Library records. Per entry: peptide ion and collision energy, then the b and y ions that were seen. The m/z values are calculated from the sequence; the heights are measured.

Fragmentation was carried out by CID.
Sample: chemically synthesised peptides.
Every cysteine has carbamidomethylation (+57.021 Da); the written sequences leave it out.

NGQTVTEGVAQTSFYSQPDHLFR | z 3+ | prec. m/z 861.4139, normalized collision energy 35
286.669[1][y4^2+] 300.130[2][b3] 322.187[1][y2] 344.182[1][y5^2+] 401.178[3][b4]
435.271[1][y3] 500.246[4][b5] 500.254[4][y8^2+] 572.330[2][y4] 601.294[3][b6]
655.320[3][y10^2+] 687.357[2][y5] 730.337[6][b7] 749.360[5][y12^2+] 784.410[11][y6]
787.358[5][b8] 813.389[11][y13^2+] 886.427[3][b9] 898.442[4][y15^2+] 912.469[1][y7]
926.952[37][y16^2+] 957.464[2][b10] 991.474[19][y17^2+] 999.501[2][y8] 1041.998[100][y18^2+]
1074.485[1][b20^2+] 1085.522[1][b11] 1091.532[32][y19^2+] 1142.056[59][y20^2+] 1162.564[2][y9]
1186.570[2][b12] 1204.561[2][b22^2+] 1234.596[2][y22^2+] 1273.602[1][b13] 1309.632[1][y10]
1396.664[1][y11] 1420.670[1][b14] 1497.712[1][y12] 1625.771[1][y13] 1795.876[1][y15]

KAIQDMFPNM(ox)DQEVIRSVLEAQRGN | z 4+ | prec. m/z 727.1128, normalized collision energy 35
221.145[1][b4^2+] 237.625[1][y4^2+] 273.143[1][y5^2+] 313.223[2][b3] 337.664[3][y6^2+]
344.178[1][b6^2+] 346.183[5][y3] 377.207[1][y10^3+] 394.206[21][y7^2+] 417.713[3][b7^2+]
441.282[3][b4] 447.925[1][y12^3+] 466.239[2][b8^2+] 474.242[28][y4] 487.257[2][y9^2+]
490.939[1][y13^3+] 523.260[3][b9^2+] 545.279[36][y5] 556.309[6][b5] 565.307[6][y10^2+]
596.778[10][b10^2+] 620.979[3][y16^3+] 621.849[16][y11^2+] 644.982[15][b16^3+] 654.292[6][b11^2+]
658.994[6][y17^3+] 671.383[25][y12^2+] 673.992[76][b17^3+] 674.322[76][y6] 687.349[24][b6]
691.344[63][y18^3+] 707.015[21][b18^3+] 718.321[18][b12^2+] 735.905[8][y13^2+] 740.367[16][y19^3+]
744.710[17][b19^3+] 782.842[10][b13^2+] 787.406[100][y7] 787.724[100][b20^3+] 799.934[15][y14^2+]
811.403[30][b21^3+] 822.390[6][y21^3+] 832.376[6][b14^2+] 834.418[74][b7] 854.089[13][b22^3+]
857.448[26][y15^2+] 865.076[7][y22^3+] 886.474[3][y8] 888.918[17][b15^2+] 902.771[7][y23^3+]
926.450[16][y24^3+] 930.965[6][y16^2+] 931.471[10][b8] 966.969[9][b16^2+] 973.506[2][y9]
987.987[3][y17^2+] 1010.485[25][b17^2+] 1036.513[26][y18^2+] 1045.514[4][b9] 1060.019[83][b18^2+]
1110.047[2][y19^2+] 1116.561[17][b19^2+] 1129.607[1][y10] 1175.568[1][y20^2+] 1181.083[7][b20^2+]
1192.549[1][b10] 1216.601[1][b21^2+] 1242.691[1][y11] 1307.576[1][b11] 1341.760[1][y12]
1353.652[1][y23^2+] 1435.634[1][b12] 1564.677[1][b13]

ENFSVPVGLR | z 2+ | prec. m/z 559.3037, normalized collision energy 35
175.119[1][y1] 244.093[2][b2] 271.176[1][y5^2+] 288.203[1][y2] 320.711[1][y6^2+]
345.224[5][y3] 364.227[1][y7^2+] 391.161[2][b3] 437.761[1][y8^2+] 444.293[1][y4]
478.193[1][b4] 541.346[100][y5] 577.262[4][b5] 640.414[4][y6] 674.314[1][b6]
727.446[7][y7] 773.383[1][b7] 830.404[1][b8] 874.515[3][y8] 943.488[1][b9]
988.557[1][y9]

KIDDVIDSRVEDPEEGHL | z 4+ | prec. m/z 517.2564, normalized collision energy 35
179.110[1][b3^2+] 228.116[2][y4^2+] 242.186[3][b2] 269.161[2][y2] 286.158[2][b5^2+]
292.637[1][y5^2+] 326.182[6][y3] 341.164[28][y6^2+] 342.700[17][b6^2+] 348.189[1][b9^3+]
357.213[2][b3] 381.212[1][b10^3+] 394.191[2][y10^3+] 398.677[6][y7^2+] 400.213[6][b7^2+]
423.202[4][y11^3+] 424.226[3][b11^3+] 443.729[4][b8^2+] 455.225[26][y4] 461.544[8][y12^3+]
462.568[3][b12^3+] 463.199[3][y8^2+] 472.240[9][b4] 494.919[9][b13^3+] 499.239[44][y13^3+]
521.780[2][b9^2+] 532.262[5][y14^3+] 537.934[15][b14^3+] 570.604[7][y15^3+] 571.309[54][b5]
571.314[54][b10^2+] 580.948[6][b15^3+] 584.267[6][y5] 590.783[12][y10^2+] 608.946[3][y16^3+]
634.299[14][y11^2+] 635.836[17][b11^2+] 645.641[14][b17^3+] 646.641[32][y17^3+] 681.320[7][y6]
684.393[15][b6] 691.813[100][y12^2+] 693.349[54][b12^2+] 741.875[12][b13^2+] 748.355[13][y13^2+]
796.347[2][y7] 797.889[4][y14^2+] 799.420[2][b7] 806.397[5][b14^2+] 855.402[1][y15^2+]
886.452[1][b8] 899.429[1][b16^2+] 925.390[1][y8] 969.458[1][y17^2+] 1180.559[1][y10]

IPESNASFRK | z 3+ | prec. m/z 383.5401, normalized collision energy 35
147.113[1][y1] 152.111[1][y2^2+] 211.144[1][b2] 269.161[1][y4^2+] 303.214[1][y2]
304.679[1][y5^2+] 340.187[1][b3] 361.701[1][y6^2+] 405.217[1][y7^2+] 427.219[1][b4]
450.282[1][y3] 469.738[10][y8^2+] 501.754[2][b9^2+] 518.265[100][y9^2+] 537.314[1][y4]
541.262[1][b5] 608.352[1][y5] 612.299[1][b6] 699.331[1][b7] 722.394[1][y6]
809.426[1][y7] 938.469[1][y8]

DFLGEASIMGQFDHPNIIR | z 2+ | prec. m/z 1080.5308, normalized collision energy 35
376.187[1][b3] 401.287[3][y3] 433.208[2][b4] 515.330[3][y4] 562.251[4][b5]
570.301[3][y9^2+] 612.383[99][y5] 633.288[8][b6] 664.332[3][y11^2+] 720.320[8][b7]
749.442[100][y6] 764.390[13][y13^2+] 774.843[1][b14^2+] 799.909[21][y14^2+] 823.369[2][b15^2+]
833.404[7][b8] 864.430[26][y15^2+] 864.469[26][y7] 880.391[1][b16^2+] 892.941[26][y16^2+]
949.483[25][y17^2+] 964.444[9][b9] 993.475[3][b18^2+] 1011.537[39][y8] 1021.466[4][b10]
1023.017[78][y18^2+] 1139.596[12][y9] 1149.525[6][b11] 1196.617[85][y10] 1296.593[5][b12]
1327.658[95][y11] 1411.620[7][b13] 1440.742[21][y12] 1527.774[32][y13] 1548.679[53][b14]
1598.811[15][y14] 1645.732[2][b15] 1727.853[1][y15] 1759.774[3][b16] 1784.875[6][y16]
1872.859[7][b17] 1897.959[1][y17] 1985.943[12][b18]

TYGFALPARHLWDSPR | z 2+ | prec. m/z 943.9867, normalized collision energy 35
265.118[1][b2] 272.172[1][y2] 322.140[1][b3] 359.204[45][y3] 469.208[1][b4]
474.231[1][y4] 489.264[1][b9^2+] 533.781[1][y8^2+] 540.245[1][b5] 569.299[1][y9^2+]
614.335[1][b11^2+] 617.826[3][y10^2+] 653.329[1][b6] 660.310[3][y5] 674.368[2][y11^2+]
707.375[1][b12^2+] 709.886[1][y12^2+] 750.382[1][b7] 764.888[2][b13^2+] 773.394[3][y6]
783.420[2][y13^2+] 808.404[2][b14^2+] 811.931[5][y14^2+] 821.419[1][b8] 856.931[1][b15^2+]
893.463[2][y15^2+] 910.453[10][y7] 977.520[4][b9] 1066.554[1][y8] 1114.579[2][b10]
1137.591[1][y9] 1227.663[3][b11] 1234.644[2][y10] 1347.728[1][y11] 1413.743[3][b12]
1418.765[1][y12] 1528.770[100][b13] 1565.833[1][y13] 1615.802[3][b14] 1622.855[1][y14]
1712.854[1][b15] 1785.918[1][y15]

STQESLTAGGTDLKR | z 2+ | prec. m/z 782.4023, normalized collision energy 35
303.214[3][y2] 317.146[2][b3] 416.298[21][y3] 446.188[8][b4] 459.754[2][y9^2+]
516.296[3][y10^2+] 531.325[8][y4] 533.220[4][b5] 559.812[6][y11^2+] 624.333[7][y12^2+]
632.373[9][y5] 646.304[5][b6] 688.362[17][y13^2+] 689.394[23][y6] 695.346[2][b14^2+]
738.886[6][y14^2+] 746.416[100][y7] 747.352[36][b7] 817.453[65][y8] 818.389[26][b8]
875.411[2][b9] 918.500[95][y9] 932.432[2][b10] 1031.584[32][y10] 1033.480[3][b11]
1118.616[43][y11] 1148.507[4][b12] 1247.659[14][y12] 1261.591[1][b13] 1375.718[2][y13]
1389.686[3][b14]

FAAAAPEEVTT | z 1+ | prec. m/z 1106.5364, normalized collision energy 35
320.182[1][y3] 361.187[1][b4] 432.224[3][b5] 449.224[1][y4] 529.277[1][b6]
578.267[1][y5] 658.320[5][b7] 675.320[76][y6] 746.357[16][y7] 787.362[20][b8]
817.394[5][y8] 886.430[100][b9] 888.431[9][y9] 959.468[4][y10] 987.478[62][b10]

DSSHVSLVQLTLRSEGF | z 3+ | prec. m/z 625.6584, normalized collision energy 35
203.066[1][b2] 214.082[1][b4^2+] 223.108[10][y2] 290.098[1][b3] 298.145[1][y5^2+]
307.132[1][b6^2+] 352.150[2][y3] 405.211[5][y7^2+] 413.209[8][b8^2+] 427.157[4][b4]
439.182[10][y4] 461.753[19][y8^2+] 477.238[17][b9^2+] 525.783[16][y9^2+] 526.226[16][b5]
533.780[20][b10^2+] 575.317[17][y10^2+] 584.304[35][b11^2+] 595.283[23][y5] 631.859[2][y11^2+]
640.846[7][b12^2+] 675.375[2][y12^2+] 708.367[21][y6] 718.896[43][b13^2+] 724.909[4][y13^2+]
726.342[8][b7] 762.412[15][b14^2+] 793.438[2][y14^2+] 809.415[22][y7] 825.410[14][b8]
826.934[100][b15^2+] 855.444[61][b16^2+] 880.471[2][y16^2+] 922.499[9][y8] 953.469[9][b9]
1050.558[2][y9] 1066.553[2][b10] 1149.626[1][y10] 1167.600[1][b11]